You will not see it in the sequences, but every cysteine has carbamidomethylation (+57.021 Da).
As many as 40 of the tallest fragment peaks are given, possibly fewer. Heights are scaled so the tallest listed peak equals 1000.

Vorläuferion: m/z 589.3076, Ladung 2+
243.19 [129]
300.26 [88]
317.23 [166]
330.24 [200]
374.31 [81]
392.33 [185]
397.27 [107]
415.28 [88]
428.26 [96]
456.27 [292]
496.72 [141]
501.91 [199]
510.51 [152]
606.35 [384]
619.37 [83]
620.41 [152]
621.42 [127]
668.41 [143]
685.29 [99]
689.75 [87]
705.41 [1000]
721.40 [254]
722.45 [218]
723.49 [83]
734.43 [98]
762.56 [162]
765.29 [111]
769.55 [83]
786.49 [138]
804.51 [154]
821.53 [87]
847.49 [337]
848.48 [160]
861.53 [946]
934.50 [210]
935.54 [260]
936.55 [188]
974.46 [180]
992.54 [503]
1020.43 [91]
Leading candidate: NAMGVVLTGMGK - 0.99
Molecular formula: C49H88N14O15S2
Calculated monoisotopic mass: 1176.5995 Da
Mass error: +1.0 ppm
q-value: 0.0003
From protein: Protein-glutamate methylesterase/protein-glutamine glutaminase (cheB, P62635)
Location: 281-292
Organism: Bdellovibrio bacteriovorus
Observed mass: 1176.601 Da
Residues whose order the peaks leave open: N1-A2, G9-M10, G11-K12
Peak assignments:
317.23 → b_3 or y_3-H2O
374.31 → b_4 or y_4-H2O
392.33 → y_4
456.27 → b_5-NH3
496.72 → y_10^2
606.35 → y_6
668.41 → b_7-NH3
685.29 → b_7
705.41 → y_7
786.49 → b_8
804.51 → y_8
861.53 → y_9
974.46 → b_10
992.54 → y_10

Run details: Experimental condition: organism: Bdellovibrio bacteriovorus; material: cells; extract: sucrose gradient top fraction (soluble cytosolic proteins); method: LTQ Orbitrap Velos, CID, 120 min stepped gradient. The proteins were cleaved with trypsin. Fragment ions were generated by CID. Fragment masses are of low resolution, good to about 0.5 m/z.